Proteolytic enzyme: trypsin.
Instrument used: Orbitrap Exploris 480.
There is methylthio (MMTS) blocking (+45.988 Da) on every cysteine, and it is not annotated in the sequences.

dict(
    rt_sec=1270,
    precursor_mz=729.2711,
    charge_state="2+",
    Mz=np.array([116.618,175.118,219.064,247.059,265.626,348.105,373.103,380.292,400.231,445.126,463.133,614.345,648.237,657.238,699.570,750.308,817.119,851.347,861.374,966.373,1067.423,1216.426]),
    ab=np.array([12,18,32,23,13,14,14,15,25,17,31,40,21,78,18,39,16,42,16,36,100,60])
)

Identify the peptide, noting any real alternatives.
GSPCTDTCSNPQR [0.99]

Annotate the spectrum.
175.118 -> y1+, 219.064 -> internal PC-CO, 247.059 -> internal PC, 348.105 -> internal PCT, 373.103 -> b4-H2O+, 400.231 -> y3+, 463.133 -> internal PCTD, 648.237 -> y11-H2O++, 657.238 -> y11++, 750.308 -> y6+, 851.347 -> y7+, 966.373 -> y8+, 1067.423 -> y9+, 1216.426 -> y10+

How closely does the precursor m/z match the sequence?
Since the calculated m/z is 729.2674, the error works out to +5.0 ppm.